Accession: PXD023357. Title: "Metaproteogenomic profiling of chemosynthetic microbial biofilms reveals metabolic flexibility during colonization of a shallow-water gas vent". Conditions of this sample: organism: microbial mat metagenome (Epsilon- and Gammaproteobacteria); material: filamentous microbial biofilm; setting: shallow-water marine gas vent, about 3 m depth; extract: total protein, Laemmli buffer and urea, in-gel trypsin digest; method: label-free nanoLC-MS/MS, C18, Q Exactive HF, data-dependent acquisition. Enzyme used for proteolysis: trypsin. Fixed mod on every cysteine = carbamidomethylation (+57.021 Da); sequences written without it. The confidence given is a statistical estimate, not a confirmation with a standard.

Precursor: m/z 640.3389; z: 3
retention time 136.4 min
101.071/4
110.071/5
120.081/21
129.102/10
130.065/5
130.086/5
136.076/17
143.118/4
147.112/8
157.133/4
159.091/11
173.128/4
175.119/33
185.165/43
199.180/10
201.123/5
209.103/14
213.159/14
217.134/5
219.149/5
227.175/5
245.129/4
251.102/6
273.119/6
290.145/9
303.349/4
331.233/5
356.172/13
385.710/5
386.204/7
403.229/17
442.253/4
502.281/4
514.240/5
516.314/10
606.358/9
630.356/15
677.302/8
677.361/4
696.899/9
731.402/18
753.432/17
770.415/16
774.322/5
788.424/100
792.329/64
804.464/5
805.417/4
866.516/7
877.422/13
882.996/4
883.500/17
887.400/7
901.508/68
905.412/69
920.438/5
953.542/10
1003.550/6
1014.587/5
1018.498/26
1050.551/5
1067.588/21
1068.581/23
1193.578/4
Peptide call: AHFTGYDLILGTNLIDR, 99%
Modified residues: none
Formula: C87H135N23O26
Precursor mass error: +0.0 ppm
Cleavages seen: 14 of 16
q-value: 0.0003
Residues the ladder does not order: A1-H2, T4-G5
Peak assignments: 175.119 is y1 +R, 290.145 is y2 +D, 403.229 is y3 +I, 516.314 is y4 +L, 630.356 is y5 +N, 731.402 is y6 +T, 788.424 is y7 +G, 901.508 is y8 +L, 1014.587 is y9 +I, 209.103 is b2 +AH, 356.172 is b3 +F, 514.240 is b5 +TG, 677.302 is b6 +Y, 792.329 is b7 +D, 905.412 is b8 +L, 1018.498 is b9 +I, 273.119 is y2-NH3, 386.204 is y3-NH3, 770.415 is y7-H2O, 385.710 is y7-H2O 2+, 883.500 is y8-H2O, 442.253 is y8-H2O 2+, 774.322 is b7-H2O, 887.400 is b8-H2O, 877.422 is a8, 199.180 is int. LI-CO, 227.175 is int. LI, 110.071 is imm H, 120.081 is imm F, 136.076 is imm Y
Likely co-fragmented peptide: LVNSLFFQALK (2+, m/z 640.37): 147.112 is y1, 213.159 is b2, 331.233 is y3, 606.358 is y5, 753.432 is y6, 866.516 is y7, 953.542 is y8, 1067.588 is y9